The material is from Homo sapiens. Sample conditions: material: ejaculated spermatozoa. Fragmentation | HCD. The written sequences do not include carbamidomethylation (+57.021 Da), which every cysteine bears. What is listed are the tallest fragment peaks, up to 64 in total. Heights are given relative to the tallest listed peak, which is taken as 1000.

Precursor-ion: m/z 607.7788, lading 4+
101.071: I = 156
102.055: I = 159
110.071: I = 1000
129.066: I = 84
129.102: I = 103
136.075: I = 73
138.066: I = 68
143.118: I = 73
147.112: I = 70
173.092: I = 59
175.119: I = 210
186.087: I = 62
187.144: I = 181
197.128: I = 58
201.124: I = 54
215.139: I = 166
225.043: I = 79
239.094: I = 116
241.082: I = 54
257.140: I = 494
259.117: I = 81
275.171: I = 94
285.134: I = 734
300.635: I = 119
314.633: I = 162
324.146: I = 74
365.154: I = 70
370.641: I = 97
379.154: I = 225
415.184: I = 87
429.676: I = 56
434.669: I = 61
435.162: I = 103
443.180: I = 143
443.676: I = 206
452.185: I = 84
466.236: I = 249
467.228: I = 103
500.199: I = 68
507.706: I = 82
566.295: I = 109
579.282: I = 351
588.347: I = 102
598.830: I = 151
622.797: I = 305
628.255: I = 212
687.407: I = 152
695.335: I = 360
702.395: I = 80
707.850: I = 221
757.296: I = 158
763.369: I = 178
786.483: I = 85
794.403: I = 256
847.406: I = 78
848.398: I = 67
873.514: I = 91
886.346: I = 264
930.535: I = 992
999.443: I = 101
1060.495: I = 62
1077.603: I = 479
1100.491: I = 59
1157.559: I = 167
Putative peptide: (-17.03)-QGHHGQEEQGLSPEHVEVYER (confidence 0.99)
Elemental formula: C103H150N32O37
Precursor error: +0.9 ppm
Bonds covered: 15 of 20
Source protein: Protamine-2 (PRM2, P04554)
Residues: 26-46
Organism: Homo sapiens
Neutral mass: 2427.086 Da
Stretches of unproven order: Q1-H4, G10-L11, Y19-E20
What each peak is: 101.071 immonium Q, 102.055 immonium E, 110.071 immonium H, 136.075 immonium Y, 175.119 y1, 186.087 GQ internal, 201.124 LS internal, 314.633 b6²⁺, 370.641 b7-NH3²⁺, 379.154 b7²⁺, 415.184 a4, 434.669 b8-H2O²⁺, 435.162 b8-NH3²⁺, 443.180 b4, 443.676 b8²⁺, 452.185 HGQE internal, 466.236 y7²⁺, 467.228 y3, 500.199 b5, 507.706 b9²⁺, 566.295 y4, 579.282 y9²⁺, 622.797 y10²⁺, 628.255 b6, 695.335 y5, 707.850 y12²⁺, 757.296 b7, 763.369 y13-NH3²⁺, 794.403 y6, 886.346 b8, 1060.495 y8, 1157.559 y9